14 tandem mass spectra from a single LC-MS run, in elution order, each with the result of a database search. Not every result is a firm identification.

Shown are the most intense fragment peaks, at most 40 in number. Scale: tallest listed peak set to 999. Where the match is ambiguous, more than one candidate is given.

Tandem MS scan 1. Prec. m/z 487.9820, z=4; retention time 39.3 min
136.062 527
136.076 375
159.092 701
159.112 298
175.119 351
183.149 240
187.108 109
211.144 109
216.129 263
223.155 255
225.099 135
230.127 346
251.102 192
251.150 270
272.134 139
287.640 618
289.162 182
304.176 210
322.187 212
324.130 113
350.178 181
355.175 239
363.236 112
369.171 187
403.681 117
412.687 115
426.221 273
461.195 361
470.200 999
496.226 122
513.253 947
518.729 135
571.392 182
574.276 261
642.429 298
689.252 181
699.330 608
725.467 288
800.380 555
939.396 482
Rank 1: HIAHDYSDPLTWSHNR
Estimated confidence: 0.99
Interpreted peaks: 136.08 [imm(Y)]; 159.09 [imm(W)]; 175.12 [y1]; 183.15 [internal-PL-CO]; 211.14 [internal-PL]; 223.16 [a2]; 225.10 [internal-SH]; 230.13 [b4²⁺]; 251.10 [internal-YS]; 251.15 [b2]; 272.13 [y2-NH3]; 287.64 [b5²⁺]; 289.16 [y2]; 304.18 [b3-H2O]; 322.19 [b3]; 324.13 [internal-AHD]; 369.17 [b6²⁺]; 403.68 [b7-H2O²⁺]; 412.69 [b7²⁺]; 426.22 [y3]; 461.20 [b8-H2O²⁺]; 470.20 [b8²⁺]; 496.23 [y4-NH3]; 513.25 [y4]; 518.73 [b9²⁺]; 574.28 [b5]; 699.33 [y5]; 800.38 [y6]; 939.40 [b8]

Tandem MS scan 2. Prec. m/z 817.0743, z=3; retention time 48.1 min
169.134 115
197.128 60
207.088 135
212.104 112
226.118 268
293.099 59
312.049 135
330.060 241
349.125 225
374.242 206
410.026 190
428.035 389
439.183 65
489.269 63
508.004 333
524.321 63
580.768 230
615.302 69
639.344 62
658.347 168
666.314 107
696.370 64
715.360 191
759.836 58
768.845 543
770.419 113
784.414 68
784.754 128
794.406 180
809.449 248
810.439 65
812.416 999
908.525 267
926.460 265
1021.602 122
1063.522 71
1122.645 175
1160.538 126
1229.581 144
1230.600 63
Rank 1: KGGPLADGIVITPS(+79.97)HNPPEDGGIK
Estimated confidence: 0.99
Interpreted peaks: 212.10 [internal-NP]; 226.12 [b3-NH3]; 374.24 [y4]; 439.18 [internal-PPED]; 489.27 [y5]; 524.32 [b6]; 615.30 [y12-H3PO4²⁺]; 639.34 [b7]; 696.37 [b8]; 715.36 [y7]; 770.42 [b16-H3PO4²⁺]; 784.41 [prec-H3PO4³⁺]; 784.75 [prec-H3PO4³⁺ iso1]; 794.41 [y8-H2O]; 809.45 [b9]; 812.42 [y8]; 908.53 [b10]; 926.46 [y9]; 1021.60 [b11]; 1063.52 [y10]; 1122.65 [b12]; 1229.58 [y12-H3PO4]

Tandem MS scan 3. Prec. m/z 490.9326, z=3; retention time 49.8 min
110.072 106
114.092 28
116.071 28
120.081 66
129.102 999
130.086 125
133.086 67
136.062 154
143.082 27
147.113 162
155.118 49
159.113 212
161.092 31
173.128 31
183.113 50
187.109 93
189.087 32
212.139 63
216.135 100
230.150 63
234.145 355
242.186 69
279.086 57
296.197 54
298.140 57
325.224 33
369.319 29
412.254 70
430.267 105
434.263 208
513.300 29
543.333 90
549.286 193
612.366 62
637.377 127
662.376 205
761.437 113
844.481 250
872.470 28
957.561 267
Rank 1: VSTKLT(+79.97)VLDSLSK
Estimated confidence: 0.98
Interpreted peaks: 129.10 [y1-H2O]; 130.09 [y1-NH3]; 147.11 [y1]; 159.11 [a2]; 161.09 [internal-ST-CO]; 187.11 [b2]; 189.09 [internal-ST]; 212.14 [internal-TK-H2O]; 216.14 [y2-H2O]; 230.15 [internal-TK]; 234.15 [y2]; 242.19 [internal-KL]; 430.27 [internal-STKL]; 434.26 [y4]; 543.33 [y10-H3PO4²⁺]; 549.29 [y5]; 612.37 [b6-H3PO4]; 637.38 [y12-H3PO4²⁺]; 662.38 [y6]; 761.44 [y7]; 844.48 [y8-H3PO4]; 957.56 [y9-H3PO4]

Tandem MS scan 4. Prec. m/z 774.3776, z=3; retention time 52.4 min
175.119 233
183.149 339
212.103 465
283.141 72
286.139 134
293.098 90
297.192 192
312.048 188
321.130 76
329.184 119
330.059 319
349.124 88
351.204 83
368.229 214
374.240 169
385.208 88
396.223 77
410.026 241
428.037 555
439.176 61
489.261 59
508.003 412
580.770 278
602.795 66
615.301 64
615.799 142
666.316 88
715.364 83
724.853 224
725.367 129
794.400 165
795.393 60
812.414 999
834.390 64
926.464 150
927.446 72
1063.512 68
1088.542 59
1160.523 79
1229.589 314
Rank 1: GGPLADGIVITPS(+79.97)HNPPEDGGIK
Estimated confidence: 0.80
Also possible: GGPLADGIVIT(+79.97)PSHNPPEDGGIK (prob. 0.10)
Positional isomers that this scan does not fully resolve.
Interpreted peaks (best match): 212.10 [b3]; 286.14 [internal-DGI]; 368.23 [a5]; 374.24 [y4]; 385.21 [internal-DGIV]; 396.22 [b5]; 489.26 [y5]; 615.30 [y12-H3PO4²⁺]; 715.36 [y7]; 794.40 [y8-H2O]; 795.39 [y8-NH3]; 812.41 [y8]; 926.46 [y9]; 1063.51 [y10]; 1229.59 [y12-H3PO4]

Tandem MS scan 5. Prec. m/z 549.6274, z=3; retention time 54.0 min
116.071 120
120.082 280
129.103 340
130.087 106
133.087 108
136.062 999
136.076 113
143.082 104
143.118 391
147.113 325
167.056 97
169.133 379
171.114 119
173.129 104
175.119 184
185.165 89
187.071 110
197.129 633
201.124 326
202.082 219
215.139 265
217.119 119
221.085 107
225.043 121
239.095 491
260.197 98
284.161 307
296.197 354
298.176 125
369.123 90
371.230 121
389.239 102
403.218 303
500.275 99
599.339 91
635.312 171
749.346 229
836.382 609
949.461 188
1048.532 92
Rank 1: STLTPVVISNMDEIK
Estimated confidence: 0.99
Interpreted peaks: 129.10 [y1-H2O]; 130.09 [y1-NH3]; 147.11 [y1]; 260.20 [y2]; 284.16 [b3-H2O]; 296.20 [internal-PVV]; 298.18 [internal-TPV]; 371.23 [y3-H2O]; 389.24 [y3]; 403.22 [b4]; 500.28 [b5]; 599.34 [b6]; 635.31 [y5]; 749.35 [y6]; 836.38 [y7]; 949.46 [y8]; 1048.53 [y9]

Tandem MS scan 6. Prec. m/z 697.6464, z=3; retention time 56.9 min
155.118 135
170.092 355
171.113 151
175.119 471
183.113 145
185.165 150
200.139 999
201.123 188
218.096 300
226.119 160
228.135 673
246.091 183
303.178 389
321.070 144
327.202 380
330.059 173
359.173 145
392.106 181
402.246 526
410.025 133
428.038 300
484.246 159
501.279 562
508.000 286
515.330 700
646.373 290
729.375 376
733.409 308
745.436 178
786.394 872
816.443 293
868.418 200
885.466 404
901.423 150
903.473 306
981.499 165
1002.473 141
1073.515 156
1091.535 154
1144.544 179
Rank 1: NIVLC(+57.02)C(+57.02)AAGMST(+79.97)SMLVQR
Estimated confidence: 0.65
Also possible: NIVLC(+57.02)C(+57.02)AAGMS(+79.97)TSMLVQR (prob. 0.25)
Positional isomers that this scan does not fully resolve.
Interpreted peaks (best match): 175.12 [y1]; 200.14 [a2]; 228.14 [b2]; 303.18 [y2]; 321.07 [internal-C(+57.02)C(+57.02)]; 327.20 [b3]; 392.11 [internal-C(+57.02)C(+57.02)A]; 402.25 [y3]; 515.33 [y4]; 646.37 [y5]; 733.41 [y6]; 816.44 [y7-H3PO4]; 903.47 [y8-H3PO4]; 1091.54 [y10-H3PO4]

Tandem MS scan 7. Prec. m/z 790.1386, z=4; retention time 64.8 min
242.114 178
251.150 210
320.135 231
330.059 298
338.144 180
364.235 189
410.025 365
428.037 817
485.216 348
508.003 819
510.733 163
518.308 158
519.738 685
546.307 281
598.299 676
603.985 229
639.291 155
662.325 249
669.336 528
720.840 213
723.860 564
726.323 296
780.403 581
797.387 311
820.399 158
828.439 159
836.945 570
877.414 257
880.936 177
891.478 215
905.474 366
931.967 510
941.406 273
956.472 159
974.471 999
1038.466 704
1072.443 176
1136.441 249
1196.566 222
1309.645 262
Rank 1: HAEFLAQQDGVIHLLHVLPGSASFTM(+15.99)S(+79.97)R
Estimated confidence: 0.50
Also possible: HAEFLAQQDGVIHLLHVLPGSASFT(+79.97)M(+15.99)SR (prob. 0.40); HAEFLAQQDGVIHLLHVLPGSAS(+79.97)FTM(+15.99)SR (prob. 0.05)
Positional isomers that this scan does not fully resolve.
Interpreted peaks (best match): 242.11 [internal-PGS]; 251.15 [internal-IH]; 320.14 [b3-H2O]; 338.14 [b3]; 364.24 [internal-IHL]; 485.22 [b4]; 519.74 [y10-H3PO4²⁺]; 598.30 [b5]; 603.99 [b16³⁺]; 639.29 [y5-H3PO4]; 669.34 [b6]; 723.86 [b13²⁺]; 726.32 [y6-H3PO4]; 780.40 [b14²⁺]; 797.39 [b7]; 836.95 [b15²⁺]; 905.47 [b16²⁺]; 941.41 [y9-H3PO4]; 1038.47 [y10-H3PO4]; 1072.44 [y10-CH4SO]; 1136.44 [y10]; 1196.57 [b11]; 1309.65 [b12]

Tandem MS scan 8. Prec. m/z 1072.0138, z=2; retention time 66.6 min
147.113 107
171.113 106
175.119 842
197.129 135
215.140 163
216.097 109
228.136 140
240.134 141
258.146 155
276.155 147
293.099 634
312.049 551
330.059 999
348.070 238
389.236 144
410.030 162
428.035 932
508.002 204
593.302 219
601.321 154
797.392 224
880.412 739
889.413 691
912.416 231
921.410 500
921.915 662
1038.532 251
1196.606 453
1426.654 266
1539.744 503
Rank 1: GLTNM(+15.99)ALDDSALQGFFGVDR
Estimated confidence: 0.90
Interpreted peaks: 171.11 [b2]; 175.12 [y1]; 593.30 [y5]; 797.39 [y7]; 1038.53 [y9]; 1196.61 [y11]; 1426.65 [y13]; 1539.74 [y14]

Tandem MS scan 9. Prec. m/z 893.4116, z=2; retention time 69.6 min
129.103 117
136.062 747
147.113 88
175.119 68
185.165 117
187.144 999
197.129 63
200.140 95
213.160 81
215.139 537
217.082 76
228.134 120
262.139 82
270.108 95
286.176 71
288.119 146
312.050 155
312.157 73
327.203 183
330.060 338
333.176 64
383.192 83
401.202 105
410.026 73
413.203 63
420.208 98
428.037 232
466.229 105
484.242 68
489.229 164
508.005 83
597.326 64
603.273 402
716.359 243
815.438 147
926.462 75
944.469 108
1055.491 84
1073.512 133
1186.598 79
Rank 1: TLADTLEEVLNS(+79.97)SADK
Estimated confidence: 0.90
Also possible: TLADTLEEVLNSS(+79.97)ADK (prob. 0.05)
Positional isomers that this scan does not fully resolve.
Interpreted peaks (best match): 129.10 [y1-H2O]; 147.11 [y1]; 185.17 [internal-VL-CO]; 187.14 [a2]; 197.13 [b2-H2O]; 200.14 [internal-LN-CO]; 213.16 [internal-VL]; 215.14 [b2]; 217.08 [internal-DT]; 228.13 [internal-LN]; 262.14 [y2]; 270.11 [internal-ADT-H2O]; 286.18 [b3]; 288.12 [internal-ADT]; 327.20 [internal-VLN]; 333.18 [y3]; 383.19 [b4-H2O]; 401.20 [b4]; 420.21 [y4]; 484.24 [b5-H2O]; 489.23 [y5-H3PO4]; 597.33 [b6-H2O]; 603.27 [y6-H3PO4]; 716.36 [y7-H3PO4]; 944.47 [y9-H3PO4]; 1073.51 [y10-H3PO4]; 1186.60 [y11-H3PO4]

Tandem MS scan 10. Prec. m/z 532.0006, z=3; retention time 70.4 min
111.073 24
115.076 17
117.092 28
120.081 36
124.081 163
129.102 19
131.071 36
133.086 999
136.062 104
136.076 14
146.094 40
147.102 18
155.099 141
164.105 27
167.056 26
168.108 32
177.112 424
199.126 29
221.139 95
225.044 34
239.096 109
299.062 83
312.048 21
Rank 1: none found

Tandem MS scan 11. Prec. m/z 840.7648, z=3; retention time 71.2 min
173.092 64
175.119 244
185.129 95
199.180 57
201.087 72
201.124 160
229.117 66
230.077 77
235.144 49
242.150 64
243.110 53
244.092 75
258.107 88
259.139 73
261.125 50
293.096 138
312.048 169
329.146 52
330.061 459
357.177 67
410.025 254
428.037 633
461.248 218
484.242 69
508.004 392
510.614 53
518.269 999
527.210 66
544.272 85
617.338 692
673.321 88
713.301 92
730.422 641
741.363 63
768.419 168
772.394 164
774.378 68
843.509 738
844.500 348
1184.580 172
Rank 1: VALQDAGLSVS(+79.97)DINDVILVGGQTR
Estimated confidence: 0.55
Also possible: VALQDAGLS(+79.97)VSDINDVILVGGQTR (prob. 0.35)
Positional isomers that this scan does not fully resolve.
Interpreted peaks (best match): 175.12 [y1]; 185.13 [internal-AL]; 201.12 [internal-LS]; 229.12 [internal-DI]; 230.08 [internal-ND]; 242.15 [internal-LQ]; 243.11 [internal-GGQ]; 244.09 [internal-QD]; 259.14 [y2-NH3]; 329.15 [internal-NDV]; 357.18 [internal-LQD]; 461.25 [y4]; 518.27 [y5]; 617.34 [y6]; 730.42 [y7]; 768.42 [b8]; 843.51 [y8]

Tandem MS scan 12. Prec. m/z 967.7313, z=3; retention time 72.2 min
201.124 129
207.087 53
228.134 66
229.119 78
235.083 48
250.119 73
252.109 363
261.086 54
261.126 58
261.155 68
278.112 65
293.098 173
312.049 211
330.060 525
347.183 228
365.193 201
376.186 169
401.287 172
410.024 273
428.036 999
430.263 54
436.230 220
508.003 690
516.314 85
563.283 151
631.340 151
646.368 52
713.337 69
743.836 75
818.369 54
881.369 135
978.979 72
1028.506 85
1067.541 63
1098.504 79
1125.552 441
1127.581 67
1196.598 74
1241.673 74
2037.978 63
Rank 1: unidentified

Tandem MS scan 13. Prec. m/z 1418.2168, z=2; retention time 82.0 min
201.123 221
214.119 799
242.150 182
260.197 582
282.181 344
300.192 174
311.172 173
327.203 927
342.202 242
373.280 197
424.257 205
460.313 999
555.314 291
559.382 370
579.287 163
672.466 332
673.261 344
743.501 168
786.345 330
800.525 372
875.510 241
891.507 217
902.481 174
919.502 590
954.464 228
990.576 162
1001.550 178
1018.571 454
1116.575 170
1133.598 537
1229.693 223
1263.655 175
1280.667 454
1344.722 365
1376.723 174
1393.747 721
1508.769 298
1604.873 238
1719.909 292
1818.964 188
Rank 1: NVLLDLNHVDFIDSS(+79.97)C(+57.02)LGALVSILK
Estimated confidence: 0.55
Also possible: NVLLDLNHVDFIDS(+79.97)SC(+57.02)LGALVSILK (prob. 0.40)
Positional isomers that this scan does not fully resolve.
Interpreted peaks (best match): 201.12 [internal-SI]; 214.12 [b2]; 242.15 [internal-LGA]; 260.20 [y2]; 282.18 [internal-LVS-H2O]; 300.19 [internal-LVS]; 327.20 [b3]; 342.20 [internal-LLD]; 373.28 [y3]; 460.31 [y4]; 555.31 [b5]; 559.38 [y5]; 672.47 [y6]; 743.50 [y7]; 800.53 [y8]; 891.51 [a8]; 902.48 [b8-NH3]; 919.50 [b8]; 990.58 [a9]; 1001.55 [b9-NH3]; 1018.57 [b9]; 1116.58 [b10-NH3]; 1133.60 [b10]; 1229.69 [y12-H3PO4]; 1280.67 [b11]; 1344.72 [y13-H3PO4]; 1376.72 [b12-NH3]; 1393.75 [b12]; 1508.77 [b13]; 1604.87 [y15-H3PO4]; 1719.91 [y16-H3PO4]; 1818.96 [y17-H3PO4]

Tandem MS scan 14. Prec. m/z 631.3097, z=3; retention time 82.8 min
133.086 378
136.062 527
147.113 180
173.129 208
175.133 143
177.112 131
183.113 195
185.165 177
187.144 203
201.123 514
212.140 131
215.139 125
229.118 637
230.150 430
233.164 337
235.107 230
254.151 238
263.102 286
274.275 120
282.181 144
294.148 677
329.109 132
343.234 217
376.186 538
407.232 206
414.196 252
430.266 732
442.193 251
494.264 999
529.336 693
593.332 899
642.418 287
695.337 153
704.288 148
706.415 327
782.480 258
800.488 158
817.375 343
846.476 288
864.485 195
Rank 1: IDFIDSS(+79.97)GLGTLVSLM(+15.99)K
Estimated confidence: 0.50
Also possible: IDFIDS(+79.97)SGLGTLVSLM(+15.99)K (prob. 0.50)
Positional isomers that this scan does not fully resolve.
Interpreted peaks (best match): 147.11 [y1]; 187.14 [internal-TL-CO]; 201.12 [a2]; 215.14 [internal-TL]; 229.12 [b2]; 230.15 [y2-CH4SO]; 235.11 [internal-DF-CO]; 263.10 [internal-DF]; 294.15 [y2]; 343.23 [y3-CH4SO]; 376.19 [b3]; 407.23 [y3]; 430.27 [y4-CH4SO]; 494.26 [y4]; 529.34 [y5-CH4SO]; 593.33 [y5]; 642.42 [y6-CH4SO]; 706.42 [y6]; 800.49 [y8-CH4SO]; 817.38 [b8-H3PO4]; 846.48 [y8-H2O]; 864.49 [y8]

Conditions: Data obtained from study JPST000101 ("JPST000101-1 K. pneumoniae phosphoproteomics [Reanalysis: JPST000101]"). Species sampled: Klebsiella pneumoniae. Protein digestion was performed with trypsin. The mass spectrometer used for acquisition was TripleTOF 5600.